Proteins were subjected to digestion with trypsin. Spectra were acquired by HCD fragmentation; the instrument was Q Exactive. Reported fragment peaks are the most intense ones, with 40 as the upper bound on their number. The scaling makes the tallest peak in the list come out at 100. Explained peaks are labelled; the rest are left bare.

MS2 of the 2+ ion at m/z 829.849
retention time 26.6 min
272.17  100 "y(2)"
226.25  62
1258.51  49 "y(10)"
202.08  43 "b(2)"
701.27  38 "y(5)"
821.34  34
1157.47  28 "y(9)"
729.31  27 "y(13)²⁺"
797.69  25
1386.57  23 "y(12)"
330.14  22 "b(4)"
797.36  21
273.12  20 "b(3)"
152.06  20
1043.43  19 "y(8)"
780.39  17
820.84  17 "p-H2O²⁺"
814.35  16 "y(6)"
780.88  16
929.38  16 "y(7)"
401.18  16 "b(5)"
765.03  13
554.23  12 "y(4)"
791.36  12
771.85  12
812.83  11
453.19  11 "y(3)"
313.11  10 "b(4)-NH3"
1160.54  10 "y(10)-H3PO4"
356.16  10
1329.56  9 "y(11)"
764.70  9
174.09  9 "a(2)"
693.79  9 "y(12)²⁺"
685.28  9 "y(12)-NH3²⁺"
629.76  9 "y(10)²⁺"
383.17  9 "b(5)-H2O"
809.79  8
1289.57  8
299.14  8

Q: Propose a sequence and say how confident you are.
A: NSAGATNNDIM[+15.9949]TT[+79.9663]PR
Reliability: firm
Competing matches: nothing close

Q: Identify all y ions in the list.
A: y2, y3, y4, y5, y6, y7, y8, y9, y10, y11, y12 and y13.

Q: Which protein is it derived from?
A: 65-kDa microtubule-associated protein 7 (MAP65-7, Q8L836), residues 539 to 553; number of other genes with the same peptide: 1.